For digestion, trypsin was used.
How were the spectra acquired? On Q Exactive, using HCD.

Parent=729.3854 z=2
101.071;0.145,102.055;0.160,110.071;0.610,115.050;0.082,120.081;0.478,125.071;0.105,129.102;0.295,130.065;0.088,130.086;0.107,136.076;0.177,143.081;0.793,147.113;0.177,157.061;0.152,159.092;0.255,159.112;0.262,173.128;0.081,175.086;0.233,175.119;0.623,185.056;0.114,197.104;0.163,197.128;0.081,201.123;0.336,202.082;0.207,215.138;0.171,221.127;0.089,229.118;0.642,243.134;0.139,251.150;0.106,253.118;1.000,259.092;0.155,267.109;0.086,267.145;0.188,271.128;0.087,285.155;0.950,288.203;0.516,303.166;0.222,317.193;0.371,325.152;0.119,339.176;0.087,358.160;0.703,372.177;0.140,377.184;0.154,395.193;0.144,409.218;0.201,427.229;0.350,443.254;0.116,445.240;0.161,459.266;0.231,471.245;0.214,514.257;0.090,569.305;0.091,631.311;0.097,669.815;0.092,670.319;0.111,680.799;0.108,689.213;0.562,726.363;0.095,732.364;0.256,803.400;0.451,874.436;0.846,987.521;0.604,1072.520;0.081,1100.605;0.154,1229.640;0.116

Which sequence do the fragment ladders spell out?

Converting the precursor at m/z 729.3854 (2+) to neutral mass gives 1456.756 Da.

y ions in order from the C-terminus, measured from water plus a proton (19.018):
y1 175.119: +156.101 = R
y2 288.203: +113.084 = L/I
y ion 631.311: +343.108 = a gap, not read here
y ion 732.364: +101.053 = T
y ion 803.400: +71.036 = A
y ion 874.436: +71.036 = A
y ion 987.521: +113.085 = L/I
y ion 1100.605: +113.084 = L/I
y ion 1229.640: +129.035 = E
Spacing between the final y ion and MH+: 228.12 = perhaps D + L/I, or E + V (order unknown)

b series, N-terminal end first, starting from the mass of a proton (1.007):
b2 229.118: +228.111 = perhaps D + L/I, or E + V, or M + P (order unknown)
b3 358.160: +129.042 = E
b4 471.245: +113.085 = L/I

So far the sequence reads [gap 228.111]ELLAAT[gap 343.108]LR, with masses in place of the unread parts. L stands for leucine or isoleucine, which have the same mass.

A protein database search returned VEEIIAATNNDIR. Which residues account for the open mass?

228.111 Da is VE, whose residues add up to 228.111.
343.108 Da is NND, whose residues add up to 343.113.
Peptide mass: 1456.752 Da (calculated).

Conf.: 99%
Ion assignments: 175.119 [y1+ +R], 288.203 [y2+ +I], 631.311 [y5+ +NND], 732.364 [y6+ +T], 803.400 [y7+ +A], 874.436 [y8+ +A], 987.521 [y9+ +I], 1100.605 [y10+ +I], 1229.640 [y11+ +E], 229.118 [b2+ +VE], 358.160 [b3+ +E], 471.245 [b4+ +I], 201.123 [a2+], 372.177 [int. EEI], 102.055 [imm E]